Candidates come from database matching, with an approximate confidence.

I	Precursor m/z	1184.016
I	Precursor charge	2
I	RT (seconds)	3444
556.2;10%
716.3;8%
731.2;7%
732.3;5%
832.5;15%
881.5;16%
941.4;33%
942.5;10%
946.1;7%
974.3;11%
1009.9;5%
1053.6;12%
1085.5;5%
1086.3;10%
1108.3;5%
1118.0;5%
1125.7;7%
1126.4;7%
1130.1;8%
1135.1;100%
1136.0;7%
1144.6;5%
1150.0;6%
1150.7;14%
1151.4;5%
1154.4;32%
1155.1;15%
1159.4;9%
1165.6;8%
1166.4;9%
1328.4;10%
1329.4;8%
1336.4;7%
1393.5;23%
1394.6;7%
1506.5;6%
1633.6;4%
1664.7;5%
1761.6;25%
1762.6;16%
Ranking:
- SSSSGAEPSALGGGGGS[Phospho]PGAC[Carbamidomethyl]PALGAK (99%)
Chemical formula: C92H152N29O40PS
Theoretical neutral mass: 2366.0210 Da
Explained intensity: 68%
From protein: Reticulon-3 (Rtn3, Q9ES97)
Species: Mus musculus
Cleavage: one end was not made by the enzyme
Fragment assignments:
556.2 → y6
716.3 → y7
832.5 → y20-H3PO4(2+) or y19(2+)
881.5 → y20(2+)
941.4 → y10
942.5 → y10 iso1
946.1 → y21(2+)
974.3 → b11
1009.9 → y23(2+)
1053.6 → y24(2+)
1108.3 → y11
1135.1 → prec-H3PO4(2+)
1328.4 → b17-H3PO4
1329.4 → b17-H3PO4 iso1
1336.4 → y15
1393.5 → y16
1394.6 → y16 iso1
1506.5 → y17
1633.6 → b20-H2O
1664.7 → y19
1761.6 → y20
1762.6 → y20 iso1

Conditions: organism=Mus musculus. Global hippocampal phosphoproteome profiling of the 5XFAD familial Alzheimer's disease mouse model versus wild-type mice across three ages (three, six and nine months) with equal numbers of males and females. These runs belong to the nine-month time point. Conditions of this sample: material: hippocampus; time: 9 months of age; extract: TiO2-enriched phosphopeptides. The protease here was trypsin. Fragmentation: CID; instrument: LTQ Orbitrap Elite. Expect fragment mass errors of up to 0.5 m/z.